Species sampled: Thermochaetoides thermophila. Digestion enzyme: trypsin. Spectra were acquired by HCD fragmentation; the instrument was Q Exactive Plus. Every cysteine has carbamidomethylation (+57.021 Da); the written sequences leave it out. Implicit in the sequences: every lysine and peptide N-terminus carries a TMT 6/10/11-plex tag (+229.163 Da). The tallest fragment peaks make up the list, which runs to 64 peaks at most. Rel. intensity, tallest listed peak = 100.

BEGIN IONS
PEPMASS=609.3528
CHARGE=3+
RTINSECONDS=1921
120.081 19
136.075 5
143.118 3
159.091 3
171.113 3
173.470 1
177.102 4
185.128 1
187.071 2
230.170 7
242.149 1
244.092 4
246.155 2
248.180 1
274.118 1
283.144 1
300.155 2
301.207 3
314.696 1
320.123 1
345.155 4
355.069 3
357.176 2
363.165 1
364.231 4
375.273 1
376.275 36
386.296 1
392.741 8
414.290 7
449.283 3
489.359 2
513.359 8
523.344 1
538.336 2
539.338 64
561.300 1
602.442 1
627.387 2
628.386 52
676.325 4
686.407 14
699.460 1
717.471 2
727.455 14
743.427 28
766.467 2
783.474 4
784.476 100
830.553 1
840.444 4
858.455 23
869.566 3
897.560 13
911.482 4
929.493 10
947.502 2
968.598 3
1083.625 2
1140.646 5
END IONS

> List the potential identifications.
  ALVDVGLADGFYK (0.99)

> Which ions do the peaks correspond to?
376.275 -> y1+, 539.338 -> y2+, 686.407 -> y3+, 743.427 -> y4+, 858.455 -> y5+, 929.493 -> y6+, 301.207 -> b1+, 414.290 -> b2+, 513.359 -> b3+, 628.386 -> b4+, 727.455 -> b5+, 784.476 -> b6+, 897.560 -> b7+, 968.598 -> b8+, 1083.625 -> b9+, 1140.646 -> b10+, 840.444 -> y5-H2O+, 911.482 -> y6-H2O+, 766.467 -> b6-H2O+, 386.296 -> a2+, 699.460 -> a5+, 869.566 -> a7+, 143.118 -> int(GL-CO), 171.113 -> int(GL), 185.128 -> int(LA), 187.071 -> int(AD), 242.149 -> int(GLA), 244.092 -> int(ADG), 300.155 -> int(LAD), 320.123 -> int(DGF), 357.176 -> int(GLAD), 120.081 -> F immonium, 136.075 -> Y immonium, 230.170 -> cleaved tag

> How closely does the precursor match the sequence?
The m/z should be 609.3537 in theory, so the error is -1.4 ppm.

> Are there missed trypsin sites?
There are none.